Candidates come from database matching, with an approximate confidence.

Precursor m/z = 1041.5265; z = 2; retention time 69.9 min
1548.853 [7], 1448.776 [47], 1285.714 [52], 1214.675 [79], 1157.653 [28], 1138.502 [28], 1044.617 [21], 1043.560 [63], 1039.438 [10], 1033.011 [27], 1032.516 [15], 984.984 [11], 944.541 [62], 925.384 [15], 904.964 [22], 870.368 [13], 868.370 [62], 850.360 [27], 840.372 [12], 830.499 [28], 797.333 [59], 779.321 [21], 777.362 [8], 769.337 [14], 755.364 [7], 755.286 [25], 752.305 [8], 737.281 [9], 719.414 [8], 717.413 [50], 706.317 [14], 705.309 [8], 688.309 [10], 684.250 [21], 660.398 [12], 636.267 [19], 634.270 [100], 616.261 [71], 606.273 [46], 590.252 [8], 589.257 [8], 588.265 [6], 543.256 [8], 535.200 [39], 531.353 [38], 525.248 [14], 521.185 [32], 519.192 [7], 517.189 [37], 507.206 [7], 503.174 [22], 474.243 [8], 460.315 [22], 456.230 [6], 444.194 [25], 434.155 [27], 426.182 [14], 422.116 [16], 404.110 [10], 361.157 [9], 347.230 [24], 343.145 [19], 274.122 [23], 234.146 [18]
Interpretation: IC(cam)C(cam)TVYAGNVNLGEALISK [99%]
Modified residues: carbamidomethylation on C2 and carbamidomethylation on C3 | Chemical formula: C89H148N24O29S2 | Precursor mass error: +4.8 ppm | Backbone bonds with an ion: 17 of 18 | Precursor neutral mass: 2081.038 Da
Marked peaks:
234.146,y(2)+
347.230,y(3)+
460.315,y(4)+
531.353,y(5)+
660.398,y(6)+
717.413,y(7)+
830.499,y(8)+
944.541,y(9)+
1157.653,y(11)+
1214.675,y(12)+
1285.714,y(13)+
1448.776,y(14)+
904.964,y(17)++
984.984,y(18)++
274.122,b(2)+
434.155,b(3)+
535.200,b(4)+
634.270,b(5)+
797.333,b(6)+
868.370,b(7)+
925.384,b(8)+
1039.438,b(9)+
1138.502,b(10)+
517.189,b(4)-H2O+
616.261,b(5)-H2O+
779.321,b(6)-H2O+
850.360,b(7)-H2O+
507.206,a(4)+
606.273,a(5)+
769.337,a(6)+
840.372,a(7)+
1032.516,p-H2O++
1033.011,p-NH3++
343.145,int C(cam)TV-H2O
361.157,int C(cam)TV
422.116,int C(cam)C(cam)T
521.185,int C(cam)C(cam)TV

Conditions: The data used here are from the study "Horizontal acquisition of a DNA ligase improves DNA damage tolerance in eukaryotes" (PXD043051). The biological material was derived from Adineta vaga. Experimental condition: material: whole animal soluble protein extract. The digestion used trypsin. Source instrument: timsTOF Pro.